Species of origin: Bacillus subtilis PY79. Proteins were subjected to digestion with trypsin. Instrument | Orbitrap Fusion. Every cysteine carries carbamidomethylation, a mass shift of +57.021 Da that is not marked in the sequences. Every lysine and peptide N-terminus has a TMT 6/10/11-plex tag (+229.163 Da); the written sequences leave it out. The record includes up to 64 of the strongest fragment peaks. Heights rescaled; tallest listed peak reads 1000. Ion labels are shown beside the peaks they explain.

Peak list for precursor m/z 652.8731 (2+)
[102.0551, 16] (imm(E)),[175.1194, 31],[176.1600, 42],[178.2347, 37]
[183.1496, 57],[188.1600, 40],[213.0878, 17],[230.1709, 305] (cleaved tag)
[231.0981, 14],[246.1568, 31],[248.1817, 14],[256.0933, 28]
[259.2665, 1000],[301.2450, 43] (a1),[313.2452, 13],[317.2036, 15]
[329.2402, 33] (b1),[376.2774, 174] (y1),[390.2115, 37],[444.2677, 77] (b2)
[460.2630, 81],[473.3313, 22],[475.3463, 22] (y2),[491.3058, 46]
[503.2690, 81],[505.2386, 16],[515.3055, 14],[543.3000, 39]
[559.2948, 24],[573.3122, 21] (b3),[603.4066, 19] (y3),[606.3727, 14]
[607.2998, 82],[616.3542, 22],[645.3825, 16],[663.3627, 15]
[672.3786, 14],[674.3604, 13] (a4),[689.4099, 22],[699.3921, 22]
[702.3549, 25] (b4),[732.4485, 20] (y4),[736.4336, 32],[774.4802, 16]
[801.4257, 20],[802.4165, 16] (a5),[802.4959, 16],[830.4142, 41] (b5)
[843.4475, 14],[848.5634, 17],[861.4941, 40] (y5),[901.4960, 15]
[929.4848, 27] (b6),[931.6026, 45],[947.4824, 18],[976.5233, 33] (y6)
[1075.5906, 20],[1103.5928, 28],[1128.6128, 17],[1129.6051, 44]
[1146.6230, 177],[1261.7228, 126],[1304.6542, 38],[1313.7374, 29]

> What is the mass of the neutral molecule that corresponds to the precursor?
From (m/z − 1.00728) × 2 we get 1303.732 Da.

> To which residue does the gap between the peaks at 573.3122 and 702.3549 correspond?
Taking the difference yields 129.0427, in agreement with glutamate (E), residue mass 129.0426.

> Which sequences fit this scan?
VDEEQVK (confident)

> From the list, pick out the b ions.
b1, b2, b3, b4, b5 and b6.

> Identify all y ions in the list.
y1, y2, y3, y4, y5 and y6.

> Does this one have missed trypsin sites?
Missed cleavages: none.

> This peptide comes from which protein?
Chaperone protein DnaK (dnaK, P17820), residues 527 to 533.